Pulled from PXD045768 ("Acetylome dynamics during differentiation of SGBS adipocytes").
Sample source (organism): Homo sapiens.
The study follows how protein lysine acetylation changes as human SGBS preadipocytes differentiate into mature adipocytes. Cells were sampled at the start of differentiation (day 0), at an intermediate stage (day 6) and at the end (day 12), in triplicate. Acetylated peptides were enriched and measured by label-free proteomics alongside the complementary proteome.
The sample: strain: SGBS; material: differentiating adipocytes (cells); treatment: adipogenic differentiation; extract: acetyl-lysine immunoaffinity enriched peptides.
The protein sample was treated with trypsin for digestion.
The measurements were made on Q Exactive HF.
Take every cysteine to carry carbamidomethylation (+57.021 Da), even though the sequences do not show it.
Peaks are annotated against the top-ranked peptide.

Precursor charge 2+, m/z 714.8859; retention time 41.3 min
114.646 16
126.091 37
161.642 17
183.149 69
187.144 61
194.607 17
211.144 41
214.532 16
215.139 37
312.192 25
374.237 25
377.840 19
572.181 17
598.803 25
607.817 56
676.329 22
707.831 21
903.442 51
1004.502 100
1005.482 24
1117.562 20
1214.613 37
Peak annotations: 676.329 (y5); 903.442 (y7); 1004.502 (y8); 1117.562 (y9); 1214.613 (y10); 607.817 (y10++); 215.139 (b2); 312.192 (b3); 598.803 (y10-H2O++); 187.144 (a2); 183.149 (internal-LP-CO); 211.144 (internal-LP); 126.091 (immonium K(ac)-NH3)
ID: TLPLTGK[Acetyl]QCVNR (prob. 0.90)
Mods: acetylation on K7; Monoisotopic mass: 1427.7555 Da; Bonds covered: 5 of 11; Protein match: Succinyl-CoA:3-ketoacid coenzyme A transferase 1, mitochondrial (OXCT1, P55809); Measured neutral mass: 1427.757 Da; Cleavage: one end was not made by the enzyme